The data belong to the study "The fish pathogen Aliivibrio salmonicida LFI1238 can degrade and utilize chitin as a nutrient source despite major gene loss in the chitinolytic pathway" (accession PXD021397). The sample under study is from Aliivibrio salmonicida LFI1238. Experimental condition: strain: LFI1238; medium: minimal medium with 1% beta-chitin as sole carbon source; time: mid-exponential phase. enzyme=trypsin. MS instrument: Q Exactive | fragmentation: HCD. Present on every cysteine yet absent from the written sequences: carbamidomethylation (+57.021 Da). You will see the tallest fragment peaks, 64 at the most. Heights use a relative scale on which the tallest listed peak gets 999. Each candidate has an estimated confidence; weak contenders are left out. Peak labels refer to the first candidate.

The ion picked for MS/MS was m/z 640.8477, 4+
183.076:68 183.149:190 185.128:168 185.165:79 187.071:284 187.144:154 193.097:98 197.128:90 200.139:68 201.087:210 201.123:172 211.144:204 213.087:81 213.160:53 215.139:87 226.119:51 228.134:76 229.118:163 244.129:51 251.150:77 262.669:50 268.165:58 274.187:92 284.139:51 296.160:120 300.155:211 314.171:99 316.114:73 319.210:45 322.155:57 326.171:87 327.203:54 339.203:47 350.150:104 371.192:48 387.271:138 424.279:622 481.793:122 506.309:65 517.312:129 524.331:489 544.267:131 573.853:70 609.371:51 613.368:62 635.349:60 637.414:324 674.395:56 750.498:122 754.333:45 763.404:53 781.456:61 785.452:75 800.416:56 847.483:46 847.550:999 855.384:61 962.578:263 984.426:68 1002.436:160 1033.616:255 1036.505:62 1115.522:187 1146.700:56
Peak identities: 274.187 [y(2)], 387.271 [y(3)], 524.331 [y(4)], 262.669 [y(4)^2+], 637.414 [y(5)], 319.210 [y(5)^2+], 750.498 [y(6)], 847.550 [y(7)], 424.279 [y(7)^2+], 962.578 [y(8)], 481.793 [y(8)^2+], 1033.616 [y(9)], 517.312 [y(9)^2+], 1146.700 [y(10)], 573.853 [y(10)^2+], 609.371 [y(11)^2+], 187.071 [b(2)], 316.114 [b(3)], 1002.436 [b(9)], 1115.522 [b(10)], 984.426 [b(9)-18], 183.076 [int. EA-18], 183.149 [int. PL-28], 185.128 [int. AL], 185.165 [int. LV-28], 200.139 [int. NL-28], 201.087 [int. EA], 201.123 [int. DL-28], 211.144 [int. PL], 213.087 [int. DP], 213.160 [int. LV], 228.134 [int. NL], 229.118 [int. DL], 244.129 [int. DK], 251.150 [int. IH], 296.160 [int. EAL-18], 300.155 [int. VEA], 314.171 [int. EAL], 326.171 [int. DPL], 327.203 [int. NLV], 371.192 [int. ALAD]
Candidate sequences:
- GEETDLDKNLVEALADPLIHLVR: 0.99
Modifications: none
Chemical formula: C112H186N30O38
Theoretical neutral mass: 2559.3544 Da
Precursor mass error: +2.8 ppm
Explained intensity: 81%
Cleavages seen: 14 of 22
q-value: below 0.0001
Looks chimeric with: YWLVDPLDGTQEFIAR (3+, m/z 641.66): 350.150 [b(2)], 506.309 [y(4)], 635.349 [y(5)], 763.404 [y(6)], 1036.505 [y(9)]